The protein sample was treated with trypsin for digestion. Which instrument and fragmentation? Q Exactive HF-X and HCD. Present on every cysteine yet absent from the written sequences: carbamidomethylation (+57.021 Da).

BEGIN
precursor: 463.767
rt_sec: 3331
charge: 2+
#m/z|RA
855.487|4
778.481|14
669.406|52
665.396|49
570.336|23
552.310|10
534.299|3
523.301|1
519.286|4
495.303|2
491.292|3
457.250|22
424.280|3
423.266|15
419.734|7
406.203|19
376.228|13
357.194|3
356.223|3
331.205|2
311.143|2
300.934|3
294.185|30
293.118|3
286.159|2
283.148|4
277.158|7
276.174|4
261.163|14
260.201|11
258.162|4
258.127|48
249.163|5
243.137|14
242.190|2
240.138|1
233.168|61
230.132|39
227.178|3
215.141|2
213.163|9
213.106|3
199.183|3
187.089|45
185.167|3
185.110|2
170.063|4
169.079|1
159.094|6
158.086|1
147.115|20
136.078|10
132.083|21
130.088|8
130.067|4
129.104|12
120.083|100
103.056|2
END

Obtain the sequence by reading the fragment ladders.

Precursor m/z 463.767 at 2+ works out to 925.519 Da neutral mass.

The y ladder begins at 19.018 (water plus a proton) and is read from the C-terminus:
y1 147.115: +128.097 = K
y2 294.185: +147.070 = F
y3 457.250: +163.065 = Y
y4 570.336: +113.086 = L/I
y5 669.406: +99.070 = V
y6 855.487: +186.081 = W
From the last y ion to the intact peptide (MH+): 71.04 = A

The b-ion series, read from the N-terminus, with a start of 1.007 (one proton):
b2 258.127: +257.120 = a gap that may be A + W, or E + K, or E + Q (this step gives no order)
b3 357.194: +99.067 = V

The spectrum is assigned to AWVLYFK, calculated mass 925.506 Da. Caveat: nothing in these steps tells L from I.

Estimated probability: 0.99
Peak identities: F immonium at 120.083, y(1)-H2O at 129.104, y(1)-NH3 at 130.088, Y immonium at 136.078, y(1) at 147.115, W immonium at 159.094, VL-CO internal at 185.167, VL internal at 213.163, a(2) at 230.132, b(2) at 258.127, WV-CO internal at 258.162, y(2)-H2O at 276.174, y(2)-NH3 at 277.158, YF-CO internal at 283.148, WV internal at 286.159, y(2) at 294.185, YF internal at 311.143, b(3) at 357.194, VLY internal at 376.228, y(6)-NH3++ at 419.734, y(3) at 457.250, VLYF internal at 523.301, y(4) at 570.336, y(5) at 669.406, y(6) at 855.487
Probably co-isolated: FLLEYLK/2 at m/z 463.28, with y(2) at 260.201, b(2) at 261.163, y(3) at 423.266, y(4) at 552.310, y(5) at 665.396, y(6) at 778.481